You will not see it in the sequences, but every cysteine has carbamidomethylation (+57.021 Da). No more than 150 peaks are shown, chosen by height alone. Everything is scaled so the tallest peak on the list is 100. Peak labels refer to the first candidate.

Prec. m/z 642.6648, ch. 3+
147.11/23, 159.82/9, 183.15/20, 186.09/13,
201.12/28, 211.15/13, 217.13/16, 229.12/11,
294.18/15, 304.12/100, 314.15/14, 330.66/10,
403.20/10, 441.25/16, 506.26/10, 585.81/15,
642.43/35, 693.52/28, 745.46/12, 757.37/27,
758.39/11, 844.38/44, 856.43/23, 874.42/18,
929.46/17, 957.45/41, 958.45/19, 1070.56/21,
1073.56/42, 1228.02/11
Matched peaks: 147.11 = y1, 294.18 = y2, 441.25 = y3, 757.37 = y6, 844.38 = b8, 856.43 = y7, 929.46 = a9, 957.45 = b9, 958.45 = b9 iso1, 1070.56 = b10
Best candidate: DVERTDGALLVNAMFFK, probability 90%
Mods: none; Calculated mass: 1924.9717 Da; Mass error: +0.5 ppm; Intensity explained: 37%; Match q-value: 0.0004; Protein match: Serpin H1 (SERPINH1, Q2KJH6); Residues: 191-207; Precursor neutral mass: 1924.973 Da; Order taken from the database: D1-A8, N12-M14

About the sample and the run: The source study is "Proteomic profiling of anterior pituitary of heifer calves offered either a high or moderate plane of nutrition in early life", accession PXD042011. Species sampled: Bos taurus. The sample: material: anterior pituitary; time: 21 weeks of age. The peptides result from digestion with trypsin. MS/MS on Q Exactive HF, fragmentation by HCD.